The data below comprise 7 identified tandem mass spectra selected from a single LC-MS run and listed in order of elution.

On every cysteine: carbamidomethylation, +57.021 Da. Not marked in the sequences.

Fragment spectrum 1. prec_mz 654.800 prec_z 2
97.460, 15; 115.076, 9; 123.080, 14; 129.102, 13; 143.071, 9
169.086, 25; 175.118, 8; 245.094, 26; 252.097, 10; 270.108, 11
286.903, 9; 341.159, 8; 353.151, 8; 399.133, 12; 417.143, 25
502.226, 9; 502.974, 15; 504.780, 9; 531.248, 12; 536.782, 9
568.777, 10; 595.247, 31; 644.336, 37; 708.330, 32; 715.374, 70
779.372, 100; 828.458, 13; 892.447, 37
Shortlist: {"DGPM(+15.99)IALSM(+15.99)GER": "99%"}
Calculated mass: 1307.5850 Da; Explained intensity: 74%
Assignments: 175.118 [y1]; 595.247 [y5]; 708.330 [y6]; 779.372 [y7]; 892.447 [y8]; 568.777 [y10++]; 270.108 [b3]; 417.143 [b4]; 531.248 [y5-CH4SO]; 644.336 [y6-CH4SO]; 715.374 [y7-CH4SO]; 828.458 [y8-CH4SO]; 252.097 [b3-H2O]; 399.133 [b4-H2O]; 245.094 [PM(+15.99) internal]

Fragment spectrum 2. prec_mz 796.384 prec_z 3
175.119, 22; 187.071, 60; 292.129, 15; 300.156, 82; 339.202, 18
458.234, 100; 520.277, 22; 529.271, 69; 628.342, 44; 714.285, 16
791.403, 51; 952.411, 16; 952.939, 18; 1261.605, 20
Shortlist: {"DAILATAM(+15.99)AHDGGEGGLYVAPADR": "90%"}
Calculated mass: 2386.1223 Da; Explained intensity: 84%
Assignments: 175.119 [y1]; 458.234 [y4]; 529.271 [y5]; 628.342 [y6]; 791.403 [y7]; 1261.605 [y13]; 187.071 [b2]; 300.156 [b3]; 339.202 [VAPA internal]

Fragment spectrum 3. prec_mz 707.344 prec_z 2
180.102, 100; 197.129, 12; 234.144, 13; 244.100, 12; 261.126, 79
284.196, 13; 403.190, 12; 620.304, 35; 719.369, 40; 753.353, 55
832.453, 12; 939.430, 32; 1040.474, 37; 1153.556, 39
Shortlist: {"LM(+15.99)LTWGNNYASK": "90%"}
Calculated mass: 1412.6758 Da; Explained intensity: 54%
Assignments: 234.144 [y2]; 753.353 [y7]; 939.430 [y8]; 1040.474 [y9]; 1153.556 [y10]; 261.126 [b2]; 197.129 [b2-CH4SO]

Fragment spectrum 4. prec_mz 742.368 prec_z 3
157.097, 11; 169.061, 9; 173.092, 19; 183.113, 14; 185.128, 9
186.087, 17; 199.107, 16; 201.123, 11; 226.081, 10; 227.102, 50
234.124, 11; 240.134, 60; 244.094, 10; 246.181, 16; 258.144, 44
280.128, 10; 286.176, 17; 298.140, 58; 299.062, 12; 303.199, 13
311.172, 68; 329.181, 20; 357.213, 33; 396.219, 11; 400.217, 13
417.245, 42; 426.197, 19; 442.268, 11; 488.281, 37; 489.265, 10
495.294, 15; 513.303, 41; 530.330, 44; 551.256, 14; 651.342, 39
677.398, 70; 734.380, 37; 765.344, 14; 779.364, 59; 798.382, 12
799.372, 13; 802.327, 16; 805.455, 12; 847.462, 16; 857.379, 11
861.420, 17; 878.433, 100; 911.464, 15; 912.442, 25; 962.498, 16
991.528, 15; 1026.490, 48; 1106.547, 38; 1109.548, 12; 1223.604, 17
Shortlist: {"GVTALAPEAQNFDLM(+15.99)YNQVK": "99%"}
Calculated mass: 2224.0834 Da; Explained intensity: 48%
Assignments: 246.181 [y2]; 488.281 [y4]; 651.342 [y5]; 798.382 [y6]; 911.464 [y7]; 1026.490 [y8]; 157.097 [b2]; 258.144 [b3]; 329.181 [b4]; 442.268 [b5]; 513.303 [b6]; 357.213 [y3-NH3]; 734.380 [y6-CH4SO]; 847.462 [y7-CH4SO]; 962.498 [y8-CH4SO]; 1223.604 [y10-CH4SO]; 799.372 [y13-H2O++]; 240.134 [b3-H2O]; 311.172 [b4-H2O]; 495.294 [b6-H2O]; 280.128 [APE-H2O internal]; 286.176 [TAL internal]; 298.140 [APE internal]; 426.197 [PEAQ internal]

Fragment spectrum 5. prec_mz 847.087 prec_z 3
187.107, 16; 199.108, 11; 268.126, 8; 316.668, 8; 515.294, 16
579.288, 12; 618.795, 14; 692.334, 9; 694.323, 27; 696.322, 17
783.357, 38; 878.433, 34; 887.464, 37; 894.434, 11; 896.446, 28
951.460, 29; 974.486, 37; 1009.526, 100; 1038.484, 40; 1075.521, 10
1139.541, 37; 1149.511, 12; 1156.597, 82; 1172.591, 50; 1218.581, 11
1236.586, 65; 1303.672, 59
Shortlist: {"DVTGSVHSILFFPTSGSLDM(+15.99)SGLR": "99%"}
Calculated mass: 2538.2424 Da; Explained intensity: 92%
Assignments: 579.288 [y5]; 694.323 [y6]; 894.434 [y8]; 951.460 [y9]; 1038.484 [y10]; 1139.541 [y11]; 1236.586 [y12]; 618.795 [y12++]; 692.334 [y13++]; 696.322 [b7]; 783.357 [b8]; 896.446 [b9]; 1009.526 [b10]; 1156.597 [b11]; 1303.672 [b12]; 515.294 [y5-CH4SO]; 974.486 [y10-CH4SO]; 1172.591 [y12-CH4SO]; 1218.581 [y12-H2O]; 1075.521 [y20-NH3++]; 878.433 [b9-H2O]; 187.107 [a2]; 199.108 [PT internal]

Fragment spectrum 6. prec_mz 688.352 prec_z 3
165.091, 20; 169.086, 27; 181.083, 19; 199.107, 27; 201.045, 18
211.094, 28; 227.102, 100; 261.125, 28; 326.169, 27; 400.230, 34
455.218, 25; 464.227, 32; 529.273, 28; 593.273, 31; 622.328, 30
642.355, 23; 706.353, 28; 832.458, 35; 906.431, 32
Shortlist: {"M(+15.99)LTFLPLPEVEALEAAM(+15.99)R": "90%"}
Calculated mass: 2062.0479 Da; Explained intensity: 55%
Assignments: 464.227 [y4]; 593.273 [y5]; 706.353 [y6]; 906.431 [y8]; 261.125 [b2]; 622.328 [b5]; 832.458 [b7]; 400.230 [y4-CH4SO]; 529.273 [y5-CH4SO]; 642.355 [y6-CH4SO]; 326.169 [PEV internal]

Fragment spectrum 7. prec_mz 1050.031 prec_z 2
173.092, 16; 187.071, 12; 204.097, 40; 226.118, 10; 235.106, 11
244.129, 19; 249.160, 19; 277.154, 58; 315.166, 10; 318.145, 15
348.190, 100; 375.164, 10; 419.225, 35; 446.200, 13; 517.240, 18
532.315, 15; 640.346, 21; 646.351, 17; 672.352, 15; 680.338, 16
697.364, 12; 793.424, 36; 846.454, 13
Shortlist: {"LYALAGGFPLWTAAGYATAAN": "90%"}
Calculated mass: 2098.0524 Da; Explained intensity: 79%
Assignments: 204.097 [y2]; 277.154 [b2]; 348.190 [b3]; 532.315 [b5]; 646.351 [b7]; 793.424 [b8]; 187.071 [y2-NH3]; 249.160 [a2]; 173.092 [TA internal]; 226.118 [TAA-H2O internal]; 235.106 [YA internal]; 244.129 [TAA internal]; 315.166 [ATAA internal]; 419.225 [YALA internal]; 640.346 [PLWTAA internal]

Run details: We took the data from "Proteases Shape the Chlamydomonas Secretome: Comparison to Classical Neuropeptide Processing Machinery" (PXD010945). The sample comes from Chlamydomonas reinhardtii. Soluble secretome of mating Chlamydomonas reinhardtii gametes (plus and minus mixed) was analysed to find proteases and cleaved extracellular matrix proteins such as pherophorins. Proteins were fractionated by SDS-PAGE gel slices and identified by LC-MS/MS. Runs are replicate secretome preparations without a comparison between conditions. Sample conditions: material: soluble secretome of mating gametes; extract: SDS-PAGE gel slice, tryptic digest. Protein cleavage by trypsin. MS/MS acquired on Orbitrap Fusion.